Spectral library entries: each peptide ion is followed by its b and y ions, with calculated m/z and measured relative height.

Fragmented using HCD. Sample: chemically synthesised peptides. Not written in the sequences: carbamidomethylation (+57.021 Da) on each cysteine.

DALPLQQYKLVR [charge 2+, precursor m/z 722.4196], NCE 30
572.846;100 "y(9)++",
1144.684;54 "y(9)",
187.071;16 "b(2)",
934.547;15 "y(7)",
629.388;13 "y(10)++",
806.488;11 "y(6)",
300.155;7 "b(3)",
1047.631;6 "y(8)",
678.430;6 "y(5)",
175.119;6 "y(1)",
467.777;4 "y(7)++",
524.319;4 "y(8)++",
387.271;4 "y(3)",
515.366;3 "y(4)",
664.906;3 "y(11)++",
397.208;3 "b(4)",
274.187;2 "y(2)",
1257.768;1 "y(10)",
510.292;1 "b(5)",
766.409;1 "b(7)",
929.473;1 "b(8)",
1170.652;1 "b(10)"

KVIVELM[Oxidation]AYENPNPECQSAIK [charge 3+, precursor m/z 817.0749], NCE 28
932.451;100 "y(8)",
572.277;45 "y(10)++",
466.729;41 "y(8)++",
1143.546;28 "y(10)",
1306.671;28 "b(11)",
900.522;25 "b(8)",
1192.628;15 "b(10)",
1063.586;14 "b(9)",
1046.494;12 "y(9)",
829.485;11 "b(7)",
706.355;11 "y(6)",
415.246;11 "b(7)++",
682.450;10 "b(6)",
440.323;10 "b(4)",
569.366;8 "b(5)",
147.113;8 "y(1)",
341.255;7 "b(3)",
835.398;6 "y(7)",
450.765;6 "b(8)++",
1257.589;6 "y(11)",
653.839;4 "b(11)++",
629.298;4 "y(11)++",
596.818;4 "b(10)++",
418.266;4 "y(4)",
523.750;4 "y(9)++",
546.325;4 "y(5)",
1517.767;4 "b(13)",
702.366;3 "b(12)++",
260.197;3 "y(2)",
331.234;3 "y(3)",
532.296;3 "b(9)++",
1386.632;3 "y(12)",
228.171;2 "b(2)"

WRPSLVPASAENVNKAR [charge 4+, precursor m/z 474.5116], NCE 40
640.357;100 "b(5)",
175.119;59 "y(1)",
701.405;42 "y(6)",
488.294;39 "y(4)",
988.517;35 "y(9)",
527.273;31 "b(4)",
343.188;27 "b(2)",
494.762;27 "y(9)++",
830.448;25 "y(7)",
739.425;23 "b(6)",
1059.554;22 "y(10)",
578.807;19 "y(11)++",
530.281;18 "y(10)++",
587.362;16 "y(5)",
901.485;15 "y(8)",
246.156;13 "y(2)",
374.251;13 "y(3)",
451.246;10 "y(8)++",
386.207;9 "y(11)+++",
836.478;8 "b(7)",
351.206;6 "y(6)++",
415.728;5 "y(7)++",
418.742;4 "b(7)++",
370.216;3 "b(6)++",
294.185;3 "y(5)++",
320.682;2 "b(5)++",
301.167;2 "y(8)+++"

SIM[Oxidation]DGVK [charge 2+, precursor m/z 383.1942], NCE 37
147.113;100 "y(1)",
303.203;99 "y(3)",
565.265;61 "y(5)",
418.230;37 "y(4)",
201.123;32 "b(2)",
246.181;18 "y(2)",
678.349;2 "y(6)"

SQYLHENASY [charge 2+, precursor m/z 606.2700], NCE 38
182.081;100 "y(1)",
216.098;71 "b(2)",
269.113;41 "y(2)",
379.161;28 "b(3)",
872.390;27 "b(7)",
629.304;24 "b(5)",
758.347;23 "b(6)",
943.427;19 "b(8)",
720.295;8 "y(6)",
492.245;7 "b(4)",
996.442;4 "y(8)",
1030.459;3 "b(9)",
833.379;2 "y(7)",
436.698;2 "b(7)++",
472.217;1 "b(8)++"

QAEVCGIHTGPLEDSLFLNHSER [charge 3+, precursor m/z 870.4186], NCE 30
902.448;100 "y(7)",
642.295;71 "y(5)",
755.379;59 "y(6)",
1102.564;41 "y(9)",
200.103;39 "b(2)",
926.453;37 "y(16)++",
1091.521;29 "y(19)++",
1217.591;27 "y(10)",
451.728;27 "y(7)++",
1011.506;24 "y(18)++",
175.119;23 "y(1)",
329.146;23 "b(3)",
528.253;21 "y(4)",
1015.532;20 "y(8)",
1141.055;16 "y(20)++",
391.194;12 "y(3)",
807.400;11 "y(14)++",
428.214;10 "b(4)",
857.923;10 "y(15)++",
609.299;9 "y(10)++",
1613.792;9 "y(14)",
1205.576;9 "y(21)++",
1241.095;8 "y(22)++",
778.889;8 "y(13)++",
378.193;7 "y(6)++",
551.786;7 "y(9)++"